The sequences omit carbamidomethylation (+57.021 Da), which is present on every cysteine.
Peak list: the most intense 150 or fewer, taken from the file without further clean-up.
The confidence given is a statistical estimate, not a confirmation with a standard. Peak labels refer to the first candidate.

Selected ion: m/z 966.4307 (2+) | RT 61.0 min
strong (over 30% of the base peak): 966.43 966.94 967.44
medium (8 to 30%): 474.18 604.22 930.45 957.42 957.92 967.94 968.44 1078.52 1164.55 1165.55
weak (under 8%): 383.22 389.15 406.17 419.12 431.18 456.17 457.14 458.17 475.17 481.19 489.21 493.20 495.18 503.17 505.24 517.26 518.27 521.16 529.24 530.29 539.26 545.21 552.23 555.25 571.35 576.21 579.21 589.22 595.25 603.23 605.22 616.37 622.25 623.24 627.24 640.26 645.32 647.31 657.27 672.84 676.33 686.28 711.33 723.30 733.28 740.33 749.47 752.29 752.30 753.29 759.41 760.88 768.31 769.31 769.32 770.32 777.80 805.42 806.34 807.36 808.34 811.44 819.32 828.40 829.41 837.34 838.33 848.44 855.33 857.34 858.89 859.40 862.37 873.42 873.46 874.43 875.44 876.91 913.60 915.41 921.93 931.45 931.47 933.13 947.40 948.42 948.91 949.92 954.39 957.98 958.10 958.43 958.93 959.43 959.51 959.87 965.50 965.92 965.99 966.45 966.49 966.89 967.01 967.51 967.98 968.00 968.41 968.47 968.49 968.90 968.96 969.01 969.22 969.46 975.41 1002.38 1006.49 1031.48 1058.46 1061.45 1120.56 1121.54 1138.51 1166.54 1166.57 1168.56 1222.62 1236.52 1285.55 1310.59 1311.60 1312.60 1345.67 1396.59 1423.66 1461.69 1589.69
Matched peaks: 517.26 [y4]; 645.32 [y5]; 873.42 [y7]; 930.45 [y8]; 539.26 [y9(2+)]; 1164.55 [y10]; 858.89 [y14(2+)]; 474.18 [b4]; 768.31 [b6]; 855.33 [b7]; 647.31 [y11-H2O(2+)]; 456.17 [b4-H2O]; 457.14 [b4-NH3]; 603.23 [b5-H2O]; 604.22 [b5-NH3]; 837.34 [b7-H2O]; 838.33 [b7-NH3]; 957.42 [p-H2O(2+)]; 966.43 [p(2+)]; 529.24 [internal-FFSF]; 605.22 [b5-NH3 isotope]; 874.43 [y7 isotope]; 931.45 [y8 isotope]; 957.92 [p-H2O(2+) isotope]; 1165.55 [y10 isotope]
Peptide call: QSEEFFSFGDLQDVQR
Probability: 90%
Other possibilities: none
Molecular formula: C85H122N22O30
Monoisotopic mass: 1930.8697 Da
Mass error: -11.8 ppm
Explained intensity: 26%
Precursor neutral mass: 1930.847 Da
Order taken from the database: Q1-S2, D10-L11, D13-R16

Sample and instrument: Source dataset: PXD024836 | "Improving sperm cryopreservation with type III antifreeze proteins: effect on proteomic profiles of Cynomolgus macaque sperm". Washed sperm were sonicated in lysis buffer, and protein was quantified by BCA and digested with trypsin. Peptides were separated on a 25 cm C18 column with a nanoElute UHPLC and analysed label-free on a timsTOF Pro in PASEF mode. Recorded for this sample: organism: Macaca fascicularis; material: sperm. The digestion used trypsin. The data come from timsTOF Pro.